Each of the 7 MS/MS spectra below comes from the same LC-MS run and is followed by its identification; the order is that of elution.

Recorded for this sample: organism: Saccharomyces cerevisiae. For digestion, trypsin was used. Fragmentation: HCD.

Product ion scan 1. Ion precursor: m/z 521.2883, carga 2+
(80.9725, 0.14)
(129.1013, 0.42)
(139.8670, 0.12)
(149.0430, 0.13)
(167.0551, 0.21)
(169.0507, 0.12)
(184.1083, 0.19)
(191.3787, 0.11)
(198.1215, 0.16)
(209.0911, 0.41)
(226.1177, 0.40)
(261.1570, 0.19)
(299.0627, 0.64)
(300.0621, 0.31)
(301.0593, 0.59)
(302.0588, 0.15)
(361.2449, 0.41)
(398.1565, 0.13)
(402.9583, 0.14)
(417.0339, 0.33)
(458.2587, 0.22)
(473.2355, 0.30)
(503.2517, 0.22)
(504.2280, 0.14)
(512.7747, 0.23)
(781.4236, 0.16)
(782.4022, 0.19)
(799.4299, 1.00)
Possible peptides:
- NKPTKPDNK [90%]
Peak identities: 129.1013 is y1-H2O; 226.1177 is b2-NH3; 261.1570 is y2; 473.2355 is y4; 512.7747 is prec-NH3++; 781.4236 is b7; 782.4022 is y7-NH3; 799.4299 is y7

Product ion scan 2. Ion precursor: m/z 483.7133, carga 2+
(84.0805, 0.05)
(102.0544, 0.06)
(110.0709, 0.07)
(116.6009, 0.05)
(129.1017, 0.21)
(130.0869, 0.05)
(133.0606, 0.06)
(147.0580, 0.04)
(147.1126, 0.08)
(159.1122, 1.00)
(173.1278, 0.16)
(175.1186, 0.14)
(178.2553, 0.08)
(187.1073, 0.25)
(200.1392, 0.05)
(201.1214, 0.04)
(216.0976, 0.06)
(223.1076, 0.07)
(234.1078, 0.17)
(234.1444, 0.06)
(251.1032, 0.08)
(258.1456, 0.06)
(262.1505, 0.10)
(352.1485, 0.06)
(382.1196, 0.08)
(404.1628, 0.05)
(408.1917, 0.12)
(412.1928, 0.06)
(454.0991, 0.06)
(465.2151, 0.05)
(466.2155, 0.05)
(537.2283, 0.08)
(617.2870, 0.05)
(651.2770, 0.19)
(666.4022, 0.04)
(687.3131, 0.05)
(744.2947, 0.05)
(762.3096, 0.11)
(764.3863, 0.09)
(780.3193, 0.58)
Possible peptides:
- SVENEC[+71.0371]SK [90%]
Peak identities: 84.0805 is Imm-K-NH3; 102.0544 is Imm-E; 129.1017 is y1-H2O; 130.0869 is y1-NH3; 147.1126 is y1; 159.1122 is a2; 187.1073 is b2; 234.1444 is y2; 408.1917 is y3; 537.2283 is y4; 651.2770 is y5; 762.3096 is y6-H2O; 780.3193 is y6

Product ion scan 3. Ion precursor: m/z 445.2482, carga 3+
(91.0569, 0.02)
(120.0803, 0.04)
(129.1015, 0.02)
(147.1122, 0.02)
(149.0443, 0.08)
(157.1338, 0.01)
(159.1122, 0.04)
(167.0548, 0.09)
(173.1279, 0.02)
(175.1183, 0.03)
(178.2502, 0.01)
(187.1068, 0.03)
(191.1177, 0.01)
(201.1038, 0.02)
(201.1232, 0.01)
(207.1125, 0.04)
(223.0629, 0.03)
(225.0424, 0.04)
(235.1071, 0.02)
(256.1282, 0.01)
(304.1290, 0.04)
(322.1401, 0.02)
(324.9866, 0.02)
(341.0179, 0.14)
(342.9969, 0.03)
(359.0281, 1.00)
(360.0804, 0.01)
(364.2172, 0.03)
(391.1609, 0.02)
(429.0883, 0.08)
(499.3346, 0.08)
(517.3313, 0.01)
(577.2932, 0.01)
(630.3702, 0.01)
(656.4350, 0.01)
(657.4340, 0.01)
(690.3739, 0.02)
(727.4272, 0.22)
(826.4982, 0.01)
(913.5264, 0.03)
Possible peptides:
- VSSFSVPMPVKR [99%]
Peak identities: 120.0803 is Imm-F; 159.1122 is a2; 175.1183 is y1; 187.1068 is b2; 256.1282 is b3-H2O; 304.1290 is SSF-H2O internal; 322.1401 is SSF internal; 364.2172 is y6++; 499.3346 is y4; 630.3702 is y5; 727.4272 is y6; 826.4982 is y7; 913.5264 is y8

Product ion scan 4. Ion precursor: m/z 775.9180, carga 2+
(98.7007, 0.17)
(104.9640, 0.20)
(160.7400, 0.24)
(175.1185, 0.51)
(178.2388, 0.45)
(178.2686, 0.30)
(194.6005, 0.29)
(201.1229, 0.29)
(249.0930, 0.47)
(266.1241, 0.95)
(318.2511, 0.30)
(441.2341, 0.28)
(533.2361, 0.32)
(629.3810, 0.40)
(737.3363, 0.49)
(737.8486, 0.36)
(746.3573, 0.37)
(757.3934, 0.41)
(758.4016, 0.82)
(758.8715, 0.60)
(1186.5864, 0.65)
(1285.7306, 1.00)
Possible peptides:
- HQVDTIVEGIGLNR [90%]
Peak identities: 175.1185 is y1; 266.1241 is b2; 629.3810 is y6; 758.4016 is y7; 1285.7306 is y12

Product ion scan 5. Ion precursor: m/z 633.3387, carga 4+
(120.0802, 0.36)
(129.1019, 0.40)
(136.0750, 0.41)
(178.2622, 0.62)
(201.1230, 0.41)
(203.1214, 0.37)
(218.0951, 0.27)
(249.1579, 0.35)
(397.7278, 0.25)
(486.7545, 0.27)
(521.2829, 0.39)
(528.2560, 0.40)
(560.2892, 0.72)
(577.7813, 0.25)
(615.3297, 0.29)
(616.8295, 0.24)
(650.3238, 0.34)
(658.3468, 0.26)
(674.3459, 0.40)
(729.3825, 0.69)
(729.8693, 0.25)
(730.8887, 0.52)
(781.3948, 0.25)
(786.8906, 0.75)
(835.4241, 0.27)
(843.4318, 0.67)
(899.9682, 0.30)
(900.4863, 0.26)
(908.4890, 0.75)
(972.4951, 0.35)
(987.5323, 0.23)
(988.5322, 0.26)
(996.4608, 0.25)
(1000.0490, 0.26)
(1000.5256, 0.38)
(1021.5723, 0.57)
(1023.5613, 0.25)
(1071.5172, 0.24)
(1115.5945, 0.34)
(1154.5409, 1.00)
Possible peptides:
- VMTSISILLDEVNPEEKKEEVK [90%]
Peak identities: 129.1019 is y1-H2O; 203.1214 is a2; 615.3297 is y10++; 729.3825 is y12++; 786.8906 is y13++; 843.4318 is y14++; 899.9682 is y15++; 1000.0490 is y17++; 1000.5256 is y8-H2O; 1115.5945 is y9
Looks chimeric with: LKDNHATYQLDLFSGVAHGFAAR (4+), giving 521.2829 is y5; 658.3468 is y6; 972.4951 is y10; 1071.5172 is b9

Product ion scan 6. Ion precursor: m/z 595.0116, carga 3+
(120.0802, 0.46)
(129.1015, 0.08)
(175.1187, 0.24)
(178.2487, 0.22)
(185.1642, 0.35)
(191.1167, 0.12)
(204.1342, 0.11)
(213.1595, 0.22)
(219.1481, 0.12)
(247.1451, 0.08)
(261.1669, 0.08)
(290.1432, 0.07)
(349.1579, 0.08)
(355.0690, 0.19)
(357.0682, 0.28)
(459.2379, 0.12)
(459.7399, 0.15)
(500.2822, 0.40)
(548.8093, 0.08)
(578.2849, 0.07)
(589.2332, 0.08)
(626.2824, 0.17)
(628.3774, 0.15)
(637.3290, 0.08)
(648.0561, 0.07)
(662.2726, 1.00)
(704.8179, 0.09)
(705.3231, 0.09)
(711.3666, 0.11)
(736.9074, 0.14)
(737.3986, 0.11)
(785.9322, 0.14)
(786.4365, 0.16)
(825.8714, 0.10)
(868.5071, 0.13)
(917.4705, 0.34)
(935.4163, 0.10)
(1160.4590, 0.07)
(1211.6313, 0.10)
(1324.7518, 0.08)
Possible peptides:
- VIVFIDEVHMLLGLGK [90%]
Peak identities: 120.0802 is Imm-F; 129.1015 is y1-H2O; 185.1642 is a2; 204.1342 is y2; 213.1595 is b2; 548.8093 is y10++; 785.9322 is y14++; 786.4365 is y14++ M+1; 868.5071 is y8; 1211.6313 is y11; 1324.7518 is y12

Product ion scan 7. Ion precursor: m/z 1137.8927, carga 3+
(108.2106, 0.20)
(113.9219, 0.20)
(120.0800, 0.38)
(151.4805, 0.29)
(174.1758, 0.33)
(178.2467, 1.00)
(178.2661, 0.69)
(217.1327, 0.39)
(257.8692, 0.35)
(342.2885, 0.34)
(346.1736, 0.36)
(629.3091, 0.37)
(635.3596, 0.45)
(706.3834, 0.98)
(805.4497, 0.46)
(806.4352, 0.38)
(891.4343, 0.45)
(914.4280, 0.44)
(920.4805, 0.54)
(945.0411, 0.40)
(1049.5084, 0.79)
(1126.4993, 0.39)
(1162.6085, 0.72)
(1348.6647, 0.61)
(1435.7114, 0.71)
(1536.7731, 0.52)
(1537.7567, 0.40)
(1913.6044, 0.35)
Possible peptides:
- ADGESQNLVETLIFNPFTSGELEDVANNFIK [90%]
Peak identities: 120.0800 is Imm-F; 346.1736 is PFT internal; 635.3596 is y5; 706.3834 is y6; 805.4497 is y7; 914.4280 is b9; 920.4805 is y8; 1049.5084 is y9; 1126.4993 is b11-H2O; 1162.6085 is y10; 1348.6647 is y12; 1435.7114 is y13; 1536.7731 is y14